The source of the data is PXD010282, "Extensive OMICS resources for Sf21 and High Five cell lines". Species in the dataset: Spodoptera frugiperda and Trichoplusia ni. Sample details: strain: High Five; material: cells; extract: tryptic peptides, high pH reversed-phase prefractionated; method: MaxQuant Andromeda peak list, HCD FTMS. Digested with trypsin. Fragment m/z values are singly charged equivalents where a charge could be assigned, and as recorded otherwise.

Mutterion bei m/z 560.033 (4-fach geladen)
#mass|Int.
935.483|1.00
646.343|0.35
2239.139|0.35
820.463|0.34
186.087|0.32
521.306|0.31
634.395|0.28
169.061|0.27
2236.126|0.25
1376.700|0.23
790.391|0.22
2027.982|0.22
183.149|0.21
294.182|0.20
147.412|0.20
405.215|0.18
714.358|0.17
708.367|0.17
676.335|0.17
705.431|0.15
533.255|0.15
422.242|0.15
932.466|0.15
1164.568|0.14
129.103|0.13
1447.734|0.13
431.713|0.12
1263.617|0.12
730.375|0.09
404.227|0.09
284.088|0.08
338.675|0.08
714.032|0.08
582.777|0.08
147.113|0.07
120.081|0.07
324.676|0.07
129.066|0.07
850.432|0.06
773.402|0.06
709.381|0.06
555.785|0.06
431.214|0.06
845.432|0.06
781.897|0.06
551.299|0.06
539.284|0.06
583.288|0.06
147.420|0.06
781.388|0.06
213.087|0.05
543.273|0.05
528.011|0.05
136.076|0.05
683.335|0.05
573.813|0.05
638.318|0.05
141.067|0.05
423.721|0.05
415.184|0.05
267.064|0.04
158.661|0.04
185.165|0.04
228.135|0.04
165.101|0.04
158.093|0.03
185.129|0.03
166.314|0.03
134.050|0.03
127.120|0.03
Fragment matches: 120.081 imm. F; 129.103 y1-H2O+; 147.113 y1+; 183.149 a2+; 338.675 b6++; 431.214 b8++; 539.284 b5+; 555.785 precursor-NH3++++; 582.777 y9++; 676.335 b6+; 708.367 y5+; 714.032 y18+++; 781.388 y13++; 781.897 y13++ iso1; 790.391 b7+; 845.432 y6+; 932.466 y7+; 1263.617 y10+; 1376.700 y11+; 1447.734 y12+
Matches:
* PLDNVHNALVTMSHEEFRK (confidence 0.98)
Mods: none
Chemical formula: C97H153N29O30S
Protein: Rhodanese domain-containing protein CG4456-like isoform X1 (LOC113500776, A0A7E5W9Z8)
Protein positions: 93-111
Species: Trichoplusia ni